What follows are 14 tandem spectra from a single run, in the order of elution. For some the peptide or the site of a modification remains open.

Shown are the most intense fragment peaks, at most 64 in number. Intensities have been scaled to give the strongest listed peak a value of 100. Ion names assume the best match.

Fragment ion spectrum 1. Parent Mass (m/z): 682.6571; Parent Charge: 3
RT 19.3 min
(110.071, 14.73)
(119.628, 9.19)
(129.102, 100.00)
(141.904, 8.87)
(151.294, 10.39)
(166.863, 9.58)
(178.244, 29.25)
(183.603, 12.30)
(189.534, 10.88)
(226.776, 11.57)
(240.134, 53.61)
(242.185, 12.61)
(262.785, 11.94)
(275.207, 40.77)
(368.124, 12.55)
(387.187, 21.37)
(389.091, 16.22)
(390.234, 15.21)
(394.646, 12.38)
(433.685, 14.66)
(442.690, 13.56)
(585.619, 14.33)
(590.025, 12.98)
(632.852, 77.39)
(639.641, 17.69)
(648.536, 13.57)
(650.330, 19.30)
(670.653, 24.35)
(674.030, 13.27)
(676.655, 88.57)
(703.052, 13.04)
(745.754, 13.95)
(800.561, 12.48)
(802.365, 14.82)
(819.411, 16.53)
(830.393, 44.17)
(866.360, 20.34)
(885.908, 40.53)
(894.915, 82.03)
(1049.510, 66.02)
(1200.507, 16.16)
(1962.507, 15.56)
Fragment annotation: imm H = 110.071, y1-H2O+ = 129.102, b2-H2O+ = 240.134, y2+ = 275.207, b3+ = 387.187, y3+ = 390.234, b8-H2O++ = 433.685, b8++ = 442.690, y17+++ = 639.641, y11++ = 650.330, p-H2O+++ = 676.655, y15++ = 830.393, b8-H2O+ = 866.360, y16-H2O++ = 885.908, y16++ = 894.915, y9+ = 1049.510
Candidate peptides:
1. EKEGSTDHLSE[Methyl]TQEADKK | 35%

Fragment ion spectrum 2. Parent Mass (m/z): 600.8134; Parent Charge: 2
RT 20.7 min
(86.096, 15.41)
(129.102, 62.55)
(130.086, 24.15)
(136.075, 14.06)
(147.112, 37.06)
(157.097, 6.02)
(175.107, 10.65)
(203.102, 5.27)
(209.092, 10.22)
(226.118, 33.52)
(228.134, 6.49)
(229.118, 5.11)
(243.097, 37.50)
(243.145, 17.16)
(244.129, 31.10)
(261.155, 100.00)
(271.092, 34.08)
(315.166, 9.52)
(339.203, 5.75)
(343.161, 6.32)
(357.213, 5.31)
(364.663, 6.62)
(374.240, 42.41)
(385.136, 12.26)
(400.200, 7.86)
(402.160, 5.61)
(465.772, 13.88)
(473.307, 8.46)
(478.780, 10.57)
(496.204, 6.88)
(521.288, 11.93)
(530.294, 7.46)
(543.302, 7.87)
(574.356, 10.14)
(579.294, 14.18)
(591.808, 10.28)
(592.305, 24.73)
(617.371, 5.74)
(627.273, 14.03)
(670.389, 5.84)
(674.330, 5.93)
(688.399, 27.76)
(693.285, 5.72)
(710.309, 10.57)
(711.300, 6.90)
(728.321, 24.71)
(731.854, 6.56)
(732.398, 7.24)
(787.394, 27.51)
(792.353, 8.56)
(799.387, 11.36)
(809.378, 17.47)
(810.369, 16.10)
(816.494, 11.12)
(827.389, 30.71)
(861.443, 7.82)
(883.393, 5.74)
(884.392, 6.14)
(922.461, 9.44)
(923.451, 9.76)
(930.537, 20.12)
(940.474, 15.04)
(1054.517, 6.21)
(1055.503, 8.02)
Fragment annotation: imm L/I = 86.096, y1-H2O+ = 129.102, y1-NH3+ = 130.086, y1+ = 147.112, int(IN) = 228.134, a2+ = 243.097, y2-H2O+ = 243.145, y2-NH3+ = 244.129, y2+ = 261.155, b2+ = 271.092, int(NTV) = 315.166, y3-NH3+ = 357.213, b6++ = 364.663, y3+ = 374.240, b3+ = 385.136, y8++ = 465.772, y4+ = 473.307, b4-NH3+ = 496.204, y9-H2O++ = 521.288, y9++ = 530.294, y5+ = 574.356, p-H2O++ = 591.808, p-NH3++ = 592.305, b5+ = 627.273, y6-H2O+ = 670.389, y6+ = 688.399, b6-H2O+ = 710.309, b6-NH3+ = 711.300, b6+ = 728.321, b7-H2O+ = 809.378, b7-NH3+ = 810.369, y7+ = 816.494, b7+ = 827.389, b8-H2O+ = 922.461, b8-NH3+ = 923.451, y8+ = 930.537, b8+ = 940.474, b9+ = 1054.517
Candidate peptides:
1. [Delta:H(2)C(2)]-DENKNTVINK | 90%

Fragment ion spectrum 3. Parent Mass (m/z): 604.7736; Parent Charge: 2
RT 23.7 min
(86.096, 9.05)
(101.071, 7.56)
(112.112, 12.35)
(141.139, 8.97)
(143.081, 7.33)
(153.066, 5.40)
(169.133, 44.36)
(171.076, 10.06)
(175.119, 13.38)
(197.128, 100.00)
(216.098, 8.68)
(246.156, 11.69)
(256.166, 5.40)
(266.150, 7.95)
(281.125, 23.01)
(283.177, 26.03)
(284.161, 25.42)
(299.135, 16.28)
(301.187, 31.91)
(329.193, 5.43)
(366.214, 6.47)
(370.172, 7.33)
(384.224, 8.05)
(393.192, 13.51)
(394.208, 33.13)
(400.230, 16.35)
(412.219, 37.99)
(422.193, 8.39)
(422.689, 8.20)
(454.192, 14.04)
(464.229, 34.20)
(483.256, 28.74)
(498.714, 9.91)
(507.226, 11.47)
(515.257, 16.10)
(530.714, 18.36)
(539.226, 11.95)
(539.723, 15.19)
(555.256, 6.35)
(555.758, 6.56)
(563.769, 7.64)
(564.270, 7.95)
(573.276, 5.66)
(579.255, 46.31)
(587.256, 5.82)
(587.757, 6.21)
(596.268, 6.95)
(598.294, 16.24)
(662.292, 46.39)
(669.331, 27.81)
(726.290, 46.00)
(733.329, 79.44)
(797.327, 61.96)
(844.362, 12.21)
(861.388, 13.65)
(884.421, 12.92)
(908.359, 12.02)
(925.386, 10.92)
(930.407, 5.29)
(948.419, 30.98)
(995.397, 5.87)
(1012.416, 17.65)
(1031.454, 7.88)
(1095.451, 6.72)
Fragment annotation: imm L/I = 86.096, imm Q = 101.071, y1+ = 175.119, y2+ = 246.156, y5-H2O++ = 281.125, y3-CH4SO+ = 329.193, y3+ = 393.192, y4-CH4SO+ = 400.230, y4+ = 464.229, y9++ = 498.714, y5-CH4SO+ = 515.257, y5+ = 579.255
Candidate peptides:
1. [Acetyl]-IGSQAMDAM[Oxidation]AR | 25%

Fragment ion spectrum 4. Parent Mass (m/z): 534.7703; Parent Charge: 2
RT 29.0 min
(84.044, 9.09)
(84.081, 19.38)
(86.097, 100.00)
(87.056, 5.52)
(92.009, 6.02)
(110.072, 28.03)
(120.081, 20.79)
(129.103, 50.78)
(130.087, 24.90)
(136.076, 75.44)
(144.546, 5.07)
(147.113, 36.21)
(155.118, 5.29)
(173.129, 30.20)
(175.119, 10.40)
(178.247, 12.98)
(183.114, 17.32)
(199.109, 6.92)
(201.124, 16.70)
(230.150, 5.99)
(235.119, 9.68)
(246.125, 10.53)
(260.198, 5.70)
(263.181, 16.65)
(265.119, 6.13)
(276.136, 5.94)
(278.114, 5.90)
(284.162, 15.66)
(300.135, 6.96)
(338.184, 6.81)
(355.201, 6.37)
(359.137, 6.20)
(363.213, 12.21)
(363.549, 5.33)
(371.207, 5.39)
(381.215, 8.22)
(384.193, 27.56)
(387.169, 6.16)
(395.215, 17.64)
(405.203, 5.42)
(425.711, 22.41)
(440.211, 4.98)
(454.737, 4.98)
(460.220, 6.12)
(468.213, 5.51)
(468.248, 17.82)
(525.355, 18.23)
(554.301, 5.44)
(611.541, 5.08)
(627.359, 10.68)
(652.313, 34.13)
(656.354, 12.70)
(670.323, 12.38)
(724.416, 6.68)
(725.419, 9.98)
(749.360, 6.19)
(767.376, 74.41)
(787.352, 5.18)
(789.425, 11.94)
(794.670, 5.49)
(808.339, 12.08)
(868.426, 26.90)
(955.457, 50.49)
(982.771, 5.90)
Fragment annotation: imm K-NH3 = 84.081, imm L/I = 86.097, imm F = 120.081, y1-H2O+ = 129.103, y1-NH3+ = 130.087, y1+ = 147.113, a2+ = 173.129, b2-H2O+ = 183.114, int(TP) = 199.109, b2+ = 201.124, b3-H2O+ = 284.162, int(PW[Oxidation]) = 300.135, y3+ = 381.215, y6++ = 384.193, int(PW[Oxidation]S) = 387.169, y7-H2O++ = 425.711, y4+ = 468.248, y5-H2O+ = 652.313, y5+ = 670.323, y6-H2O+ = 749.360, y6+ = 767.376, y7+ = 868.426, y8+ = 955.457
Candidate peptides:
1. ISTPW[Oxidation]SSFK | 75%

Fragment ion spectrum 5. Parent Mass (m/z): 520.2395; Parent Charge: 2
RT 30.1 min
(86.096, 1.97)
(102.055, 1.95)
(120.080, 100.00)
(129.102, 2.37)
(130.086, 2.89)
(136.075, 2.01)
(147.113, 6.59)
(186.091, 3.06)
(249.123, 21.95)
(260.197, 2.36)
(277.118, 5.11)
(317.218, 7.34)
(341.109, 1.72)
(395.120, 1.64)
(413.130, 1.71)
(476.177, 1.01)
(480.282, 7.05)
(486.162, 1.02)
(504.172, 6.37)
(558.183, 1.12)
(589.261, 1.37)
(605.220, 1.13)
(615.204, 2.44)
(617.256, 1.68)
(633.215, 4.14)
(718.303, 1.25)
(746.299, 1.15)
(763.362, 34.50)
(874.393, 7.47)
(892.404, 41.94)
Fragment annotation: imm L/I = 86.096, imm E = 102.055, imm F = 120.080, y1-H2O+ = 129.102, y1-NH3+ = 130.086, imm Y = 136.075, y1+ = 147.113, a2+ = 249.123, y2+ = 260.197, b2+ = 277.118, y3+ = 317.218, int(ED[Dehydrated]GE) = 413.130, y4+ = 480.282, y7+ = 763.362, y8-H2O+ = 874.393, y8+ = 892.404
Candidate peptides:
1. FED[Dehydrated]GEYGIK | 60%
2. FEDGE[Dehydrated]YGIK | 30%
Same sequence; the site is what is uncertain.

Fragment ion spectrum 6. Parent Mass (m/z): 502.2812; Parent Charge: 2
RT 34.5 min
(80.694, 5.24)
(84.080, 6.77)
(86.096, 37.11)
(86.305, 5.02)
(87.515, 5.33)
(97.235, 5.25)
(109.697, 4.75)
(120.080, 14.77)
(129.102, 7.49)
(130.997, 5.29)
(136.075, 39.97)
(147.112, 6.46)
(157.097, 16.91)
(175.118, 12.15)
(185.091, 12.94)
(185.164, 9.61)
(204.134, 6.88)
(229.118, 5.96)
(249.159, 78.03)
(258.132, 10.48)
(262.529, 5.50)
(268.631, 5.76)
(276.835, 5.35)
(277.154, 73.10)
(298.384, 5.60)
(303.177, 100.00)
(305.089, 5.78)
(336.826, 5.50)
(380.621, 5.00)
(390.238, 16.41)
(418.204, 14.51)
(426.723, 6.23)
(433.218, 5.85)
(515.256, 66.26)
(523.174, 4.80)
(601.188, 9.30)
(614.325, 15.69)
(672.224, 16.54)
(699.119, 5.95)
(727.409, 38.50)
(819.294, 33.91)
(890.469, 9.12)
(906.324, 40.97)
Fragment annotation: imm L/I = 86.096, imm Y = 136.075, y1+ = 175.118, a2+ = 249.159, y4++ = 258.132, b2+ = 277.154, y2+ = 303.177, b3+ = 390.238, y3+ = 418.204, y4+ = 515.256, y5+ = 614.325, y6+ = 727.409, y7+ = 890.469
Candidate peptides:
1. LYIVPN[Deamidated]QR | 98%

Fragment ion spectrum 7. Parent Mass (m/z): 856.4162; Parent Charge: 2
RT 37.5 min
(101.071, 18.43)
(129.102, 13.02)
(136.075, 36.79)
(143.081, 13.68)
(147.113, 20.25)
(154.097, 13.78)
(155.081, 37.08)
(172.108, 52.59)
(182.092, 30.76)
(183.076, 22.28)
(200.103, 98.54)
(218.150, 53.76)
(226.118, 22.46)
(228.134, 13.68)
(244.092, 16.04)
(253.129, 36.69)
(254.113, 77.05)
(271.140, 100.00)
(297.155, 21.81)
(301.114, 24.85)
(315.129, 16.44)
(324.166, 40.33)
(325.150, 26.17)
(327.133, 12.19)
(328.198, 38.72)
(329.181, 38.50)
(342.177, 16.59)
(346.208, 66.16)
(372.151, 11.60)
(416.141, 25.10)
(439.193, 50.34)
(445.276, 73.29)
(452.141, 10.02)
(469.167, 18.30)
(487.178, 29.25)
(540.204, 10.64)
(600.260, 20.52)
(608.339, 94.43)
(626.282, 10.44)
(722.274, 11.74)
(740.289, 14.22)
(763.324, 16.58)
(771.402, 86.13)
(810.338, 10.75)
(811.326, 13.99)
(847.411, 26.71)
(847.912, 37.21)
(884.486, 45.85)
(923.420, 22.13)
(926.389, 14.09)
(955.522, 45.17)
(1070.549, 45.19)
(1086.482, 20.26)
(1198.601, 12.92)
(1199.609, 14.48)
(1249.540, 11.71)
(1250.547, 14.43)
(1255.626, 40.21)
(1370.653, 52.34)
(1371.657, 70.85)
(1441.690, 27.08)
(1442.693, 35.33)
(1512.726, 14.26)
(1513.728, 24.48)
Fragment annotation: a1+ = 101.071, y1-H2O+ = 129.102, imm Y = 136.075, int(AA) = 143.081, y1+ = 147.113, a2+ = 172.108, b2-H2O+ = 182.092, b2-NH3+ = 183.076, b2+ = 200.103, y2+ = 218.150, int(VQ) = 228.134, int(QD) = 244.092, b3-H2O+ = 253.129, b3-NH3+ = 254.113, b3+ = 271.140, int(N[Deamidated]GQ) = 301.114, int(QDA) = 315.129, b4-H2O+ = 324.166, b4-NH3+ = 325.150, int(YY) = 327.133, y3-H2O+ = 328.198, y3-NH3+ = 329.181, b4+ = 342.177, y3+ = 346.208, int(AN[Deamidated]GQ) = 372.151, int(N[Deamidated]GQD) = 416.141, b5-H2O+ = 439.193, y4+ = 445.276, y5+ = 608.339, b8-NH3+ = 740.289, y6+ = 771.402, b9-H2O+ = 810.338, b9-NH3+ = 811.326, p-H2O++ = 847.411, p-H2O++ 13C = 847.912, y7+ = 884.486, b10-H2O+ = 923.420, y8+ = 955.522, y9+ = 1070.549, b11-H2O+ = 1086.482, y10+ = 1198.601, y10+ 13C = 1199.609, b12-H2O+ = 1249.540, b12-H2O+ 13C = 1250.547, y11+ = 1255.626, y12+ = 1370.653, y12+ 13C = 1371.657, y13+ = 1441.690, y13+ 13C = 1442.693, y14+ = 1512.726, y14+ 13C = 1513.728
Candidate peptides:
1. QAAAN[Deamidated]GQDALYYVQAK | 99%

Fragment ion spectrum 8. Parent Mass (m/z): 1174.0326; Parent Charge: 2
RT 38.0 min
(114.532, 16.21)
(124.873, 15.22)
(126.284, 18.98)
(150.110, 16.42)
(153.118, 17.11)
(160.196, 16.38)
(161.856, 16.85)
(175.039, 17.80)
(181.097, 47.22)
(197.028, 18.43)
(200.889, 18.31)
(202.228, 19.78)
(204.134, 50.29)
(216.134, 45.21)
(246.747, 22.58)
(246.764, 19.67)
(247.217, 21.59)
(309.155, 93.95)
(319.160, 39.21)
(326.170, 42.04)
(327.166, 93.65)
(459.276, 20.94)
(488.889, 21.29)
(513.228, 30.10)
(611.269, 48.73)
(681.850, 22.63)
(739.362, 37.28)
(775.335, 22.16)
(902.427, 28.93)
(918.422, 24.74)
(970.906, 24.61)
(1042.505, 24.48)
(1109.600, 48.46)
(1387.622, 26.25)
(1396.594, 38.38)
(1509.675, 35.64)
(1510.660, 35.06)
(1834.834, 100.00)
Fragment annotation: y2+ = 204.134, int(PTQ-H2O) = 309.155, y3+ = 319.160, int(PVE) = 326.170, int(PTQ) = 327.166, b5+ = 513.228, y5+ = 611.269, y6+ = 739.362, y7+ = 902.427, y11+ = 1396.594, y12+ = 1509.675, y15+ = 1834.834
Candidate peptides:
1. ADPTQPVELDDTYYKYEN[Deamidated]GK | 90%

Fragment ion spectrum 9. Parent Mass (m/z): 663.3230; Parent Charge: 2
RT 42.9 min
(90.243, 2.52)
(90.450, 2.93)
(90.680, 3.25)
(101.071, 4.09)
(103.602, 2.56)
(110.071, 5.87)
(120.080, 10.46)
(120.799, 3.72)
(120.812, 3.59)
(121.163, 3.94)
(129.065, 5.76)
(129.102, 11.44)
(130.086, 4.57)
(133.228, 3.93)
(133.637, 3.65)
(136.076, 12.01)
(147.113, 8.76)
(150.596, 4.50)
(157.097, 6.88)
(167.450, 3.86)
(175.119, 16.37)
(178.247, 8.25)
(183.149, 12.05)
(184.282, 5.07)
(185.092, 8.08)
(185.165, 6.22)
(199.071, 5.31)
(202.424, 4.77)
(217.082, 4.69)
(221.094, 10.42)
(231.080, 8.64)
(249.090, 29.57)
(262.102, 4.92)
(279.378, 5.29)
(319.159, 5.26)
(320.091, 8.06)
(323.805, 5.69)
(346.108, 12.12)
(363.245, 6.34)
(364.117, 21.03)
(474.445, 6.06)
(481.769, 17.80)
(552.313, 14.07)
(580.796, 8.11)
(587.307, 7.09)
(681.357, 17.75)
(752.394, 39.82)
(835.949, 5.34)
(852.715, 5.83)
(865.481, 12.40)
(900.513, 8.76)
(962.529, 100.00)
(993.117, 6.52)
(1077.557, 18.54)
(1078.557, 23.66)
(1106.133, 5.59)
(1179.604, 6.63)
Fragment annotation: -
Candidate peptides: no confident match

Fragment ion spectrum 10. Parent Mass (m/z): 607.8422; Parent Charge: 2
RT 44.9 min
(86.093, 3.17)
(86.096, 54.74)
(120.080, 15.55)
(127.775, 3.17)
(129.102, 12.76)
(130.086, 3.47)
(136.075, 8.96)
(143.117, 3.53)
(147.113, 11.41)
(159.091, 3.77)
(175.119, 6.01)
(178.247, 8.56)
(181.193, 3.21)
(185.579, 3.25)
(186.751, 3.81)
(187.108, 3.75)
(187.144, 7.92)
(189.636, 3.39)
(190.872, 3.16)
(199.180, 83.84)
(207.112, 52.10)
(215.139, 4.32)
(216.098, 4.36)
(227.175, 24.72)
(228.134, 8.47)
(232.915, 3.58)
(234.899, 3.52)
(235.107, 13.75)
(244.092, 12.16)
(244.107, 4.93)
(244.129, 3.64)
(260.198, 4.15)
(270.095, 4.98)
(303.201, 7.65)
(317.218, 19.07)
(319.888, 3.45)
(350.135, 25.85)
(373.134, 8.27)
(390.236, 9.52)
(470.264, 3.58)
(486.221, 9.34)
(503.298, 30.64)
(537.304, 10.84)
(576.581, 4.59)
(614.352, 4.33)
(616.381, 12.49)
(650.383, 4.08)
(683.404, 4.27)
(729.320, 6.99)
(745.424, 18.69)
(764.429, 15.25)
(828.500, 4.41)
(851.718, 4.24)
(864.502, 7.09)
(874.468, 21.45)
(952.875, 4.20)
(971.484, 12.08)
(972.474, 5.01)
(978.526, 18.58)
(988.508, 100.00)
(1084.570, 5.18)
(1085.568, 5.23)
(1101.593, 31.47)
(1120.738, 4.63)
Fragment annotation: imm L/I = 86.096, y1-H2O+ = 129.102, y1-NH3+ = 130.086, y1+ = 147.113, imm W = 159.091, a2+ = 199.180, int(NE-CO) = 216.098, b2+ = 227.175, int(LN) = 228.134, int(NE) = 244.092, int(WG) = 244.107, y2+ = 260.198, y3+ = 317.218, int(NEE) = 373.134, b4+ = 470.264, int(LNEE) = 486.221, y4+ = 503.298, y5+ = 616.381, y6+ = 745.424, y7+ = 874.468, y8-NH3+ = 971.484, y8+ = 988.508, y9-NH3+ = 1084.570, y9-NH3+ 13C = 1085.568, y9+ = 1101.593
Candidate peptides:
1. ILNEEIWGLK | 99%

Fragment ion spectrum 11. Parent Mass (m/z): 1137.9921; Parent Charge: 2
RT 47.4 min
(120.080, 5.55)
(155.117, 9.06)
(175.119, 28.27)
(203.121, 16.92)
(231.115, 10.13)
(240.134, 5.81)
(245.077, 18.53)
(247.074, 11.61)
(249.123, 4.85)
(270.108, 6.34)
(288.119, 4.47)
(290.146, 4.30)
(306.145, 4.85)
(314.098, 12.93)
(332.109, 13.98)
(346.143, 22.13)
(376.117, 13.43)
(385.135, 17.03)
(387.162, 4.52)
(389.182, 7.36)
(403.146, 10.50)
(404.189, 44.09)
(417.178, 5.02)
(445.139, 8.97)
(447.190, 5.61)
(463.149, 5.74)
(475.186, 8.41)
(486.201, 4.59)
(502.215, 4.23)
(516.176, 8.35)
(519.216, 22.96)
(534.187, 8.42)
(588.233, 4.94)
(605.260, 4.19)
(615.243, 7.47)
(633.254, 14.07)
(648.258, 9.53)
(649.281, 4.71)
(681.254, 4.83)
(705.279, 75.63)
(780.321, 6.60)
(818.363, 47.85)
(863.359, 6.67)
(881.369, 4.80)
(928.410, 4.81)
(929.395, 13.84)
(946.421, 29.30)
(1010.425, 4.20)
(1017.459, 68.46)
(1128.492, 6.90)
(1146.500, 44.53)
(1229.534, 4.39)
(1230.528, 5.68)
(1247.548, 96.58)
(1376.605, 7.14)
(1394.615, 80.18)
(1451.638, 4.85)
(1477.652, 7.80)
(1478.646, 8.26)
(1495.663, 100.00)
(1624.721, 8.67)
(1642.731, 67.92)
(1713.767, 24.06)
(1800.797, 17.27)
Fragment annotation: imm F = 120.080, y1+ = 175.119, a2+ = 203.121, b2+ = 231.115, int(DE) = 245.077, int(MD) = 247.074, int(FT) = 249.123, int(ESA-H2O) = 270.108, int(ESA) = 288.119, y2+ = 290.146, int(SAF) = 306.145, int(DES-H2O) = 314.098, int(DES) = 332.109, b3+ = 346.143, int(MDE) = 376.117, y3-NH3+ = 387.162, int(DESA) = 403.146, y3+ = 404.189, a4+ = 447.190, int(MDES) = 463.149, b4+ = 475.186, y4+ = 519.216, a6+ = 605.260, b6-H2O+ = 615.243, b6+ = 633.254, y5+ = 648.258, y6+ = 705.279, b7+ = 780.321, y7+ = 818.363, b8-H2O+ = 863.359, b8+ = 881.369, y8-H2O+ = 928.410, y8-NH3+ = 929.395, y8+ = 946.421, b9-H2O+ = 1010.425, y9+ = 1017.459, y10-H2O+ = 1128.492, y10+ = 1146.500, y11-H2O+ = 1229.534, y11-NH3+ = 1230.528, y11+ = 1247.548, y12-H2O+ = 1376.605, y12+ = 1394.615, y13-H2O+ = 1477.652, y13-NH3+ = 1478.646, y13+ = 1495.663, y14-H2O+ = 1624.721, y14+ = 1642.731, y15+ = 1713.767, y16+ = 1800.797
Candidate peptides:
1. VMDESAFTFTEAQLGEDNDR | 99%

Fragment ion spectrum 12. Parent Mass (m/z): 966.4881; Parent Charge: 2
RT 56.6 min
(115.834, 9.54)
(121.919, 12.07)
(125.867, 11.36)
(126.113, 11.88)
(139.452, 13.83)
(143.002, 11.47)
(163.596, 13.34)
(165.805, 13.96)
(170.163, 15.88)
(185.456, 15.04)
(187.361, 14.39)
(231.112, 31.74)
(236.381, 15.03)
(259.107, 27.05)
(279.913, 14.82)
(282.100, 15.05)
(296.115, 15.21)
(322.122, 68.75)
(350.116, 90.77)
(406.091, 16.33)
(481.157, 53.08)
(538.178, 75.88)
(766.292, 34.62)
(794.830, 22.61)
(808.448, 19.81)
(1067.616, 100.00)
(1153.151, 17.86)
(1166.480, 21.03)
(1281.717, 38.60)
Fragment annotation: a2+ = 322.122, b2+ = 350.116, b3+ = 481.157, b4+ = 538.178, b6+ = 766.292, y10+ = 1067.616, y12+ = 1281.717
Candidate peptides:
1. [Delta:H(2)C(2)]-C[Carbamidomethyl]YMGIDVPGAVQNIQLK | 40%

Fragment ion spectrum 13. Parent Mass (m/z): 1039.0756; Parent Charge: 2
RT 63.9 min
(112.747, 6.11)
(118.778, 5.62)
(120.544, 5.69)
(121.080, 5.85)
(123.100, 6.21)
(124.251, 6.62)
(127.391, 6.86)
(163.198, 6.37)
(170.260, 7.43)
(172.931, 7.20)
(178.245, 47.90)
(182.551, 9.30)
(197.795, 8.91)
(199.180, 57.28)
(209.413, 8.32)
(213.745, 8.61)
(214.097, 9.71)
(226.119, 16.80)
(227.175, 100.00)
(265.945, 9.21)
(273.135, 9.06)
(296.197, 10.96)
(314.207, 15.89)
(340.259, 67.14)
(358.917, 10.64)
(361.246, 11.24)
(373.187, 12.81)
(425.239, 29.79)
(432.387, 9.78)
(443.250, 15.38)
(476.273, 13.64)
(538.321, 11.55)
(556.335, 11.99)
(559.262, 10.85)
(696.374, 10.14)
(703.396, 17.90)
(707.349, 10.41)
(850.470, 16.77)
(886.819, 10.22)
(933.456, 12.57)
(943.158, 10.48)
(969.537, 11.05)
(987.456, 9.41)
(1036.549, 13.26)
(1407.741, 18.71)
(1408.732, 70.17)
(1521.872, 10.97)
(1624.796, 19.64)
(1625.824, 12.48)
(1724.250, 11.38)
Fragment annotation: a2+ = 199.180, int(PQ) = 226.119, b2+ = 227.175, int(LLS-H2O) = 296.197, int(LLS) = 314.207, b3+ = 340.259, y3+ = 361.246, int(PQF) = 373.187, int(LLSE) = 443.250, y4+ = 476.273, y6+ = 703.396, y7+ = 850.470, y8+ = 1036.549, y11+ = 1408.732, y13+ = 1624.796
Candidate peptides:
1. LILLSEPQFWFNLN[Deamidated]TLK | 98%

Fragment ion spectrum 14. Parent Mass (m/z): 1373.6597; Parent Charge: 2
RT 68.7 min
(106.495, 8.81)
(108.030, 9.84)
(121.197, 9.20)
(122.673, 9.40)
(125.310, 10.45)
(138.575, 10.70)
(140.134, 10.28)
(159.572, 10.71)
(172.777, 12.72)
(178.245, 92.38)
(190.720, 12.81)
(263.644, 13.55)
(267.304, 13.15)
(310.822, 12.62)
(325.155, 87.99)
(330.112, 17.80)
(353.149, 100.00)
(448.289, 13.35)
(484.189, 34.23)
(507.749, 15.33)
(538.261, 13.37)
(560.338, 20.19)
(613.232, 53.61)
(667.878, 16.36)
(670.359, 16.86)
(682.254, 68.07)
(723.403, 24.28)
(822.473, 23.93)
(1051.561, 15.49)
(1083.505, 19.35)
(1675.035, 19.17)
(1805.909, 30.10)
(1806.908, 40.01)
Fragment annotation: a2+ = 325.155, b2+ = 353.149, b3+ = 484.189, y5+ = 560.338, b4+ = 613.232, int(PTC[Carbamidomethyl]LVV) = 670.359, b5-H2O+ = 682.254, y6+ = 723.403, y7+ = 822.473, y16+ = 1805.909, y16+ 13C = 1806.908
Candidate peptides:
1. [Delta:H(2)C(2)]-YYMESIQPDSNPTC[Carbamidomethyl]LVVYALTQK | 40%

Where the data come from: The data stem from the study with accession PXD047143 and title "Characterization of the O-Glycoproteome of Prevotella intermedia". Taxonomy: Prevotella intermedia ATCC 25611 = DSM 20706. Sample details: strain: ATCC 25611. The protease used was trypsin. These spectra were measured on Orbitrap Fusion Lumos.